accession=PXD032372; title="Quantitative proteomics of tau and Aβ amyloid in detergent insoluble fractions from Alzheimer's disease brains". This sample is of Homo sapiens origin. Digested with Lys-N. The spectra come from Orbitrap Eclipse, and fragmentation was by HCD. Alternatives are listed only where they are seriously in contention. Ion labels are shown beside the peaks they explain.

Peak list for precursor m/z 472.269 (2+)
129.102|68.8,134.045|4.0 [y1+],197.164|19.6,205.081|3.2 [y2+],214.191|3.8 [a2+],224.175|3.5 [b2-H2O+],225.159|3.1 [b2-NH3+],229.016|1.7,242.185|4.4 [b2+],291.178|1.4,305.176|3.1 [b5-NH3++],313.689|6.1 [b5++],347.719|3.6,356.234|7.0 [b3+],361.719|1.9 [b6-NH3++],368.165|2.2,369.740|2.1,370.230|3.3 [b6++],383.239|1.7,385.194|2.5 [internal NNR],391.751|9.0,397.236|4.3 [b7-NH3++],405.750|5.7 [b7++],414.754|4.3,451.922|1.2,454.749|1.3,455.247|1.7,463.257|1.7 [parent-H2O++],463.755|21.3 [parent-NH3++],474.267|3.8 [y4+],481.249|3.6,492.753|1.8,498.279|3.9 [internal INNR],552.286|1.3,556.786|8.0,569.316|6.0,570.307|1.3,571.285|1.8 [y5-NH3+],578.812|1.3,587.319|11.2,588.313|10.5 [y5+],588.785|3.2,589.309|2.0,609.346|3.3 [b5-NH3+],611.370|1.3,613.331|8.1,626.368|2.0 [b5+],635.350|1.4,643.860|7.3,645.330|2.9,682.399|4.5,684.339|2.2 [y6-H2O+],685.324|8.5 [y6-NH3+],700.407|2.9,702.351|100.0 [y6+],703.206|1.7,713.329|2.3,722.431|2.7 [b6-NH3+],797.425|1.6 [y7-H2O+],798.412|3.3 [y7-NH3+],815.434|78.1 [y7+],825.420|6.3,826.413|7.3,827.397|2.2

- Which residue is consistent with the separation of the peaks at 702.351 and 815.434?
  Here the gap is 113.083, a match for leucine or isoleucine (L/I) with its residue mass of 113.084.

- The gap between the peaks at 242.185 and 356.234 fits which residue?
  The residue mass of asparagine (N) is 114.043, which matches the gap of 114.049.

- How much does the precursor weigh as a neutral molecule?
  Taking the proton mass 1.00728 off the m/z and then multiplying by 2 gives 942.523 Da.

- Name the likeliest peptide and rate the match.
  KINNRIAD
Posterior probability: 0.99
Runners-up: none found

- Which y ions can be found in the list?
  y1, y2, y4, y5, y6 and y7.